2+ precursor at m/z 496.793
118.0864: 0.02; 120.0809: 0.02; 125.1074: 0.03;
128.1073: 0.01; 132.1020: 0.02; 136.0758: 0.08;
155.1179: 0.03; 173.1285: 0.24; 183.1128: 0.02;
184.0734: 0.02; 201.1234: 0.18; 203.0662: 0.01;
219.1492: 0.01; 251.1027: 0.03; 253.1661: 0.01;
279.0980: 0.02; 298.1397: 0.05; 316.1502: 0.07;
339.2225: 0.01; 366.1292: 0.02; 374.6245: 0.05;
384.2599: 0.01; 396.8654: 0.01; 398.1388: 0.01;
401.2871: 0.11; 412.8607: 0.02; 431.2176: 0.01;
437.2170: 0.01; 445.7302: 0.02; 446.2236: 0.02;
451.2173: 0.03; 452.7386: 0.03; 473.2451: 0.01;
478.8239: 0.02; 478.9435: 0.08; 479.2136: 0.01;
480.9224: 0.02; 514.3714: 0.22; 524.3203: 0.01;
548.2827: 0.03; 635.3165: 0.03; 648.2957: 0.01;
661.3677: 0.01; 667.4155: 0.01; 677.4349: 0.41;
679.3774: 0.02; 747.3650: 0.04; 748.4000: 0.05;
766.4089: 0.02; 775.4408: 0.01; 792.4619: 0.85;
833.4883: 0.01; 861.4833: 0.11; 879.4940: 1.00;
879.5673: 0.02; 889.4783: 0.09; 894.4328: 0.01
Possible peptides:
- LSDYIRLI [moderate]
- LSDYIRLL [very low]
These differ only by I and L, which have the same mass.
Annotation for the leading candidate: y1+ (132.1020) | Y immonium (136.0758) | a2+ (173.1285) | b2-H2O+ (183.1128) | b2+ (201.1234) | int(SD) (203.0662) | int(DY-CO) (251.1027) | int(DY) (279.0980) | b3-H2O+ (298.1397) | b3+ (316.1502) | y5++ (339.2225) | int(SDY) (366.1292) | y3-NH3+ (384.2599) | y3+ (401.2871) | a4+ (451.2173) | b4+ (479.2136) | y4+ (514.3714) | int(DYIR) (548.2827) | y5+ (677.4349) | b6+ (748.4000) | y6-NH3+ (775.4408) | y6+ (792.4619) | a7+ (833.4883) | b7+ (861.4833) | y7+ (879.4940)

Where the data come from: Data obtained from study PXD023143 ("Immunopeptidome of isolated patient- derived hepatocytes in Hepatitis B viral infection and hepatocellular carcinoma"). The sample originates from Homo sapiens. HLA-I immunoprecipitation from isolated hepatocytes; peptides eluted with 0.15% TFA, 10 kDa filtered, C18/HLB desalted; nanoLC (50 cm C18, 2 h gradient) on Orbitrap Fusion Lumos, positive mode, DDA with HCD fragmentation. Conditions of this sample: extract: HLA-I bound peptides (immunoprecipitation). Which protease was used? None; the peptides were measured undigested. The measurements used Orbitrap Fusion Lumos as the mass spectrometer and HCD for fragmentation.